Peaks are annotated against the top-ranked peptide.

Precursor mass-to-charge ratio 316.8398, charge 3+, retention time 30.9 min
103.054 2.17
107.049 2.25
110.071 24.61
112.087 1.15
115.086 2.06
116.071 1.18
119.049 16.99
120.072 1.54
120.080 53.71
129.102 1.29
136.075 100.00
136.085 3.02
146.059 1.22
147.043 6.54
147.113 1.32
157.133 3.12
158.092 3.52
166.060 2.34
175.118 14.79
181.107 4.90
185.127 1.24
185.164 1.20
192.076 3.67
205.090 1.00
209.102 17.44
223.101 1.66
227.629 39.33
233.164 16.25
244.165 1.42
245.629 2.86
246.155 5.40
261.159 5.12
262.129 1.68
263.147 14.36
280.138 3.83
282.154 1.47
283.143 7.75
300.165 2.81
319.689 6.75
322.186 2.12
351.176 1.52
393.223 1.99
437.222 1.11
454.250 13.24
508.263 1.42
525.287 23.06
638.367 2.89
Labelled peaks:
110.071,Imm-H
112.087,Imm-R-NH3
120.080,Imm-F
136.075,Imm-Y
157.133,int(LA-CO)
158.092,y1-NH3
175.118,y1
181.107,int(AH-CO)
185.127,int(LA)
209.102,int(AH)
227.629,y4 2+
233.164,int(FL-CO)
246.155,y2
261.159,int(FL)
263.147,y5 2+
280.138,int(AHA)
283.143,a2
300.165,y3-NH3
319.689,y6 2+
322.186,int(LAH)
351.176,int(AHAA)
393.223,y7 2+
437.222,y4-NH3
454.250,y4
508.263,y5-NH3
525.287,y5
638.367,y6
Peptide call: YFLAHAAR (firm)
PTMs: none; Elemental formula: C45H65N13O10; Monoisotopic mass: 947.4977 Da; Protein match: Zuotin (DASC09_007450, A0AAV5QG43); Location: 34-41; Stretches of unproven order: H5-A6

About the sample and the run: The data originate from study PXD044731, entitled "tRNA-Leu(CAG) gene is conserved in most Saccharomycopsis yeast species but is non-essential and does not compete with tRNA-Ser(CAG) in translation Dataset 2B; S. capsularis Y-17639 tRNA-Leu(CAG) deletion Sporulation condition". The analysed material came from Saccharomycopsis capsularis. Sample conditions: strain: NRRL Y-17639; genotype: tRNA-Leu(CAG) deletion; material: cells; treatment: sporulation condition; medium: YM agar; time: 24 days at 25 °C. Peptides were generated by digestion with trypsin. For these measurements the instrument was Q Exactive and fragmentation was done by HCD.